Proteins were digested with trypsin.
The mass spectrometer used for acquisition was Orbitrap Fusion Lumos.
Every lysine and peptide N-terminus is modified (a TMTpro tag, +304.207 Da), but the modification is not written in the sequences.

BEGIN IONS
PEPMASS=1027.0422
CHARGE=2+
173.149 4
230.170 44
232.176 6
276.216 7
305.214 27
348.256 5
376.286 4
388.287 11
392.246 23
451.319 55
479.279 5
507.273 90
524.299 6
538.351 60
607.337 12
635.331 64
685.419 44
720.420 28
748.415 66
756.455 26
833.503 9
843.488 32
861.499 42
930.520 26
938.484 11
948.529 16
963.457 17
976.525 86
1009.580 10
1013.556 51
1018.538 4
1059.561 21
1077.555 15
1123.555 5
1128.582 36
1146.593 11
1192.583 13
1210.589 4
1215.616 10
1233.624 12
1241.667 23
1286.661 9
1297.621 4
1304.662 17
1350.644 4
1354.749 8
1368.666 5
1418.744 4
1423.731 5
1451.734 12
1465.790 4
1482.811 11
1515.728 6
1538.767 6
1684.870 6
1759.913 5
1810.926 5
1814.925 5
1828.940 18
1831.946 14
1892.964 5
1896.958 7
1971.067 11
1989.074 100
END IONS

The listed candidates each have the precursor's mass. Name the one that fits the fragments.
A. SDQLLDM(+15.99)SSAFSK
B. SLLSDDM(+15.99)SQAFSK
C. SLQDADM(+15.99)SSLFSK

The answer is A.

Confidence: firm
Assigned peaks: {"b2": 507.273, "b6": 976.525, "b4": 748.415, "b3": 635.331, "y2": 538.351, "y1": 451.319, "y7-64": 1013.556, "y3": 685.419, "b5": 861.499, "y8-64": 1128.582, "y5": 843.488, "a4": 720.420, "intact tag": 305.214, "y4": 756.455, "y6": 930.520, "y9-64": 1241.667, "b1": 392.246, "b7-64": 1059.561, "b10-64": 1304.662, "a6": 948.529, "y7": 1077.555, "y8": 1192.583, "b11-64": 1451.734, "b9-64": 1233.624, "a3": 607.337, "y11-64": 1482.811, "b8-64": 1146.593, "a5": 833.503, "y10-64": 1354.749, "b11": 1515.728, "b12-64": 1538.767, "b10": 1368.666, "b7": 1123.555, "a2": 479.279, "b10-18": 1350.644, "b9": 1297.621, "y10": 1418.744, "b8": 1210.589}